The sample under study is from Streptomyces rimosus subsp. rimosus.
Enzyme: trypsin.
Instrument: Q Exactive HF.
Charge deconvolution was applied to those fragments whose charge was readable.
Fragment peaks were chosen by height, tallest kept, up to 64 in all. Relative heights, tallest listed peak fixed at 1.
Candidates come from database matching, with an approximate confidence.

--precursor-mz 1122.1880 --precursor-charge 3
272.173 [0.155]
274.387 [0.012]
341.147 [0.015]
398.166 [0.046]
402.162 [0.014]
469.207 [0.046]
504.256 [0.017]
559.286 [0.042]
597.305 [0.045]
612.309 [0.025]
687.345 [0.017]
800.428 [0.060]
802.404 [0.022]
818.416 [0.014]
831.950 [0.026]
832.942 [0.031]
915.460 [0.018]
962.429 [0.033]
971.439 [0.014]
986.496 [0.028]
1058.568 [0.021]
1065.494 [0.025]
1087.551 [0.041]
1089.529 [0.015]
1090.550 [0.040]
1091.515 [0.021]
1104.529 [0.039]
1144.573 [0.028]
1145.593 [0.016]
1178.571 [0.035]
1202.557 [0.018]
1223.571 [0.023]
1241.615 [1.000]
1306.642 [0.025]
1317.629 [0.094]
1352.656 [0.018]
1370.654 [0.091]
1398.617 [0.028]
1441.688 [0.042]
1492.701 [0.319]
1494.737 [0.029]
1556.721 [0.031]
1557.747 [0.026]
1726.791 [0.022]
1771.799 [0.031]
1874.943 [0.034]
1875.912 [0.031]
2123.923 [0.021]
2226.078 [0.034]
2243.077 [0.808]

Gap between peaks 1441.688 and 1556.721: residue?
Taking the difference yields 115.033, in agreement with aspartate (D), residue mass 115.027.

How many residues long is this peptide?
33 amino acid residues.

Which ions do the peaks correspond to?
272.173 [y2+]; 341.147 [internal PQD]; 398.166 [b4+]; 402.162 [internal SQDA]; 469.207 [b5+]; 559.286 [y5+]; 597.305 [b6+]; 612.309 [y12-H2O++]; 687.345 [y6+]; 800.428 [y7+]; 915.460 [y8+]; 962.429 [b19++]; 986.496 [y9+]; 1065.494 [b11+]; 1087.551 [y10+]; 1144.573 [y11+]; 1178.571 [b12+]; 1241.615 [y12+]; 1306.642 [b13+]; 1352.656 [y13-H2O+]; 1370.654 [y13+]; 1441.688 [y14+]; 1556.721 [y15+]; 1771.799 [y17+]; 2123.923 [b21+]

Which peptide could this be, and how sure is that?
GPQDAKPGNAELQSAESQDAEPGTADLQSAEPR (very high)

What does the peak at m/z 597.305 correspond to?
The identity of the m/z 597.305 peak is b6+: the first 6 residues (GPQDAK), charge 1+.

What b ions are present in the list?
b4, b5, b6, b11, b12, b13, b19 and b21.